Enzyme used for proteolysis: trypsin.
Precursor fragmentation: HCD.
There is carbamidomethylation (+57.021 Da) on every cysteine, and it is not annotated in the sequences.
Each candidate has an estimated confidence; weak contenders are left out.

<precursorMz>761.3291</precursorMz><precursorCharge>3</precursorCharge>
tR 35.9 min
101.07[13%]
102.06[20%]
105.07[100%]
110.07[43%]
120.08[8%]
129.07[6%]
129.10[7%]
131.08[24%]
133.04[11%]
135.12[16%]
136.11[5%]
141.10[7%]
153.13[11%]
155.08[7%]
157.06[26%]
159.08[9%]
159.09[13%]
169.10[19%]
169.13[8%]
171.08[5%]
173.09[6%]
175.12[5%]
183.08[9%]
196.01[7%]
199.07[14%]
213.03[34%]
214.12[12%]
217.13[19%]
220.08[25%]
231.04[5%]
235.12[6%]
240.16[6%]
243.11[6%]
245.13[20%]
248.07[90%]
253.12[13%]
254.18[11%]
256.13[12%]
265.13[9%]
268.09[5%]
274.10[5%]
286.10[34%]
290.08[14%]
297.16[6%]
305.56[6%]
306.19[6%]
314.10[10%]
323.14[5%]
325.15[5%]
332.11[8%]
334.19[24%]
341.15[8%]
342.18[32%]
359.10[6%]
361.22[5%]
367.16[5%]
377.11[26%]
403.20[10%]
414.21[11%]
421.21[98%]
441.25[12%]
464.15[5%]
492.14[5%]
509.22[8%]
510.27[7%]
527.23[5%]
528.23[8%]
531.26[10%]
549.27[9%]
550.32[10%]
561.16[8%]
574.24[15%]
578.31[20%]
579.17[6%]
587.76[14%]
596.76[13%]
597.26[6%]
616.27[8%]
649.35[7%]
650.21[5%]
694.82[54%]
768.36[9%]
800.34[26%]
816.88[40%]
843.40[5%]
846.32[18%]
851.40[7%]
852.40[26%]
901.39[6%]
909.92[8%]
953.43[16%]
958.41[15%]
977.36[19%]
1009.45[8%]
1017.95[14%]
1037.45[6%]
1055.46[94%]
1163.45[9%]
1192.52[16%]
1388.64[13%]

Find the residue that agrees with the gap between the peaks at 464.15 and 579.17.
The residue mass of aspartate (D) is 115.03, which matches the gap of 115.02.

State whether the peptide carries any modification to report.
Modified: yes (a heavy SILAC label on K20).

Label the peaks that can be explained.
| m/z | ion |
|---|---|
| 102.06 | imm. E |
| 110.07 | imm. H |
| 120.08 | imm. F |
| 131.08 | GT-CO internal |
| 133.04 | imm. C(cam) |
| 135.12 | y1-H2O |
| 136.11 | y1-NH3 |
| 141.10 | AP-CO internal |
| 153.13 | y1 |
| 155.08 | PG internal |
| 159.08 | GT internal |
| 169.10 | AP internal |
| 217.13 | PF-CO internal |
| 220.08 | a2 |
| 235.12 | HP internal |
| 245.13 | PF internal |
| 248.07 | b2 |
| 254.18 | y2 |
| 256.13 | PGT internal |
| 274.10 | SDA internal |
| 290.08 | CE internal |
| 314.10 | ESD-H2O internal |
| 332.11 | ESD internal |
| 334.19 | PVH internal |
| 359.10 | b3-H2O |
| 377.11 | b3 |
| 414.21 | y3 |
| 441.25 | PFPV internal |
| 464.15 | b4 |
| 492.14 | CESD internal |
| 528.23 | y9²⁺ |
| 561.16 | b5-H2O |
| 574.24 | y4 |
| 578.31 | PFPVH internal |
| 579.17 | b5 |
| 587.76 | y10-H2O²⁺ |
| 596.76 | y10²⁺ |
| 650.21 | b6 |
| 694.82 | y12²⁺ |
| 768.36 | y13²⁺ |
| 800.34 | y6 |
| 816.88 | y14²⁺ |
| 843.40 | y15-H2O²⁺ |
| 852.40 | y15²⁺ |
| 901.39 | y7 |
| 909.92 | y16²⁺ |
| 953.43 | y17²⁺ |
| 958.41 | y8 |
| 1017.95 | y18²⁺ |
| 1037.45 | y9-H2O |
| 1055.46 | y9 |
| 1192.52 | y10 |
| 1388.64 | y12 |

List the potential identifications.
SCESDAPFPVHPGTPECCTK(+6.02) (99%)

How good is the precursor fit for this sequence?
theoretical_mz=761.3254; error=+4.8 ppm.

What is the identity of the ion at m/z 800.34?
Peak m/z 800.34 -> y6: the last 6 residues (PECCTK), charge 1+.

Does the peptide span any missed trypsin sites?
Count: 0.

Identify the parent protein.
Vitamin D-binding protein (Gc, P21614), residues 95 to 114.